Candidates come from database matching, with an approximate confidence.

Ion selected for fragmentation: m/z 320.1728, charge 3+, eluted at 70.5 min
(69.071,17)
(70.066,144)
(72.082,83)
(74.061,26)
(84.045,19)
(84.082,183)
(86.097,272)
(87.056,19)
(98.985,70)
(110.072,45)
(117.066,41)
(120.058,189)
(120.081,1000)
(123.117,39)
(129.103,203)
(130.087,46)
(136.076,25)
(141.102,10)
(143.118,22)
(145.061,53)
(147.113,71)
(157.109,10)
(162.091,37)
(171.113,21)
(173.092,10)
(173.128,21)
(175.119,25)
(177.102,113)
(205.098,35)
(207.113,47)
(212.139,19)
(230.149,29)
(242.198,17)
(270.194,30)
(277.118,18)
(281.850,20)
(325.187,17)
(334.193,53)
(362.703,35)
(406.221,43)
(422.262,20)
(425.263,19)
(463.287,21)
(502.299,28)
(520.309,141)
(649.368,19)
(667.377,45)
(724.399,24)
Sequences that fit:
#1 FSGFGSTKK	very strong, 99%
Mods: none
Chemical formula: C44H67N11O13
Monoisotopic mass: 957.4920 Da
Error: +4.8 ppm
Intensity explained: 66%
Backbone bonds with an ion: 6 of 8
Protein's organism: Homo sapiens
Order not fixed by the main ion series: S6-K8
Fragment assignments: {"74.061": "y1^2", "84.082": "immonium K-17", "117.066": "internal SG-28", "120.081": "immonium F", "129.103": "y1-18", "130.087": "y1-17", "145.061": "internal SG", "147.113": "y1", "177.102": "internal GF-28", "205.098": "internal GF", "207.113": "a2", "212.139": "internal TK-18", "230.149": "internal TK", "325.187": "y6-18^2", "334.193": "y6^2", "362.703": "y7^2", "406.221": "y8^2", "463.287": "y4", "502.299": "y5-18", "520.309": "y5", "649.368": "y6-18", "667.377": "y6", "724.399": "y7"}

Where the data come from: The sample was sourced from Homo sapiens. Sample details: material: glioblastoma cell line cells. Fragmentation type: HCD.